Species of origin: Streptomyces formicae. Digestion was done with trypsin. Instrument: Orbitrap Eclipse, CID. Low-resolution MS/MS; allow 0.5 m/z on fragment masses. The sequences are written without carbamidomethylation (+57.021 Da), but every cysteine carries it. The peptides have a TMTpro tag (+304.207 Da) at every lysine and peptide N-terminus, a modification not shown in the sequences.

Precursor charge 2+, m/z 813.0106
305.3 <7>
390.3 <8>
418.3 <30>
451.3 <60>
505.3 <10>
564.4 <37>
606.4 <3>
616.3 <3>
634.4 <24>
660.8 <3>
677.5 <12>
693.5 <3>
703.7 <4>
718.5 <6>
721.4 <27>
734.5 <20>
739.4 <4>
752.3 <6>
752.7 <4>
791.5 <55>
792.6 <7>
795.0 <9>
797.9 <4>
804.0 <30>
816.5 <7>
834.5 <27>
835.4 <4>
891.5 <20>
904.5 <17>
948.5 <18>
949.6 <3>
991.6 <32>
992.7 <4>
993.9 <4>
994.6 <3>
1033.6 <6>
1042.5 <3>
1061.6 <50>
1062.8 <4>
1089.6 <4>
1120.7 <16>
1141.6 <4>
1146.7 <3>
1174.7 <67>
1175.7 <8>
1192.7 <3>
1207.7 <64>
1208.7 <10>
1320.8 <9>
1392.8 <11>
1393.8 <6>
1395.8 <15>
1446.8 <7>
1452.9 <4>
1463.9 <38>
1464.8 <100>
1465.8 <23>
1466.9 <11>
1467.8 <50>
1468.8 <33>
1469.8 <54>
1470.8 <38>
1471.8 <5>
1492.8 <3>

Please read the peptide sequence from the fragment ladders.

Precursor: m/z 813.0106; charge: 2+; neutral mass: 1624.007 Da.

y series, read from the C-terminus, starting from water plus a proton (19.018):
y1 451.3: +432.3 = K(+304.21)
y2 564.4: +113.1 = L/I
y3 677.5: +113.1 = L/I
y4 734.5: +57.0 = G
y5 791.5: +57.0 = G
y6 904.5: +113.0 = L/I
y7 991.6: +87.1 = S
y8 1120.7: +129.1 = E
y9 1207.7: +87.0 = S
From the last y ion to the whole peptide (MH+): 417.3 = L/I with the terminal +304.21

The b series is read from the N-terminus and starts from a proton (1.007):
b1 418.3: +417.3 = L/I with the terminal +304.21
b2 505.3: +87.0 = S
b3 634.4: +129.1 = E
b4 721.4: +87.0 = S
b5 834.5: +113.1 = L/I
b6 891.5: +57.0 = G
b7 948.5: +57.0 = G
b8 1061.6: +113.1 = L/I
b9 1174.7: +113.1 = L/I
Last b -> MH+ - H2O (whole peptide): 432.3 = K(+304.21)

The spectrum matches LSESLGGLLK, whose calculated mass is 1624.006 Da. Telling L from I takes more than these masses.

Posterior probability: 99%
Peak assignments:
390.3 → a1
418.3 → b1
451.3 → y1
505.3 → b2
564.4 → y2
606.4 → a3
616.3 → b3-H2O
634.4 → b3
677.5 → y3
693.5 → a4
721.4 → b4
734.5 → y4
791.5 → y5
792.6 → y5+i
804.0 → precursor-H2O^2
816.5 → b5-H2O
834.5 → b5
835.4 → b5+i
891.5 → b6
904.5 → y6
948.5 → b7
949.6 → b7+i
991.6 → y7
992.7 → y7+i
1033.6 → a8
1061.6 → b8
1062.8 → b8+i
1120.7 → y8
1146.7 → a9
1174.7 → b9
1175.7 → b9+i
1207.7 → y9
1208.7 → y9+i